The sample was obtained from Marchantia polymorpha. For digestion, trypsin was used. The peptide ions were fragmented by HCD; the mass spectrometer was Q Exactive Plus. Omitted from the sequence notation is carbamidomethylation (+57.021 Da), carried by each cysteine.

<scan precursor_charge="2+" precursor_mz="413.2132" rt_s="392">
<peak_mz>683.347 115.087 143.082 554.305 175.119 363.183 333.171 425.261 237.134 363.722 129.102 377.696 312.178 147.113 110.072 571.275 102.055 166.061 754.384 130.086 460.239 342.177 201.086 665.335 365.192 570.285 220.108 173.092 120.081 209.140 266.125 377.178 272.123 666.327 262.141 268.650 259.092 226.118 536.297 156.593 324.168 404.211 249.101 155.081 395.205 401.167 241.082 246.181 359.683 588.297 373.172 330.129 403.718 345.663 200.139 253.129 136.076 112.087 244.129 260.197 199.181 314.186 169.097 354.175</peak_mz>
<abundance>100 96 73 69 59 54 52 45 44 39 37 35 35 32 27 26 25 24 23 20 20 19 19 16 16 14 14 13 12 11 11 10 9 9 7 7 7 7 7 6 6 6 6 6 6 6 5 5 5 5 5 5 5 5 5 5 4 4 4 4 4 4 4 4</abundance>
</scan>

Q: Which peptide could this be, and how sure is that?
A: AAEELHR
Assignment confidence: 99%
Other possibilities: none

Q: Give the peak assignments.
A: 102.055 -> imm. E, 110.072 -> imm. H, 112.087 -> imm. R-17, 115.087 -> a2, 143.082 -> b2, 173.092 -> internal AE-28, 175.119 -> y1, 201.086 -> internal AE, 241.082 -> internal EE-18, 244.129 -> a3, 259.092 -> internal EE, 268.650 -> y4-18^2, 272.123 -> b3, 312.178 -> y2, 330.129 -> internal AEE, 333.171 -> y5-18^2, 342.177 -> y5^2, 373.172 -> a4, 377.696 -> y6^2, 401.167 -> b4, 404.211 -> prec-18^2, 425.261 -> y3, 536.297 -> y4-18, 554.305 -> y4, 665.335 -> y5-18, 666.327 -> y5-17, 683.347 -> y5, 754.384 -> y6

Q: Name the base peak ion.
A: m/z 683.347, ion y5, the last 5 residues (EELHR), charge 1+.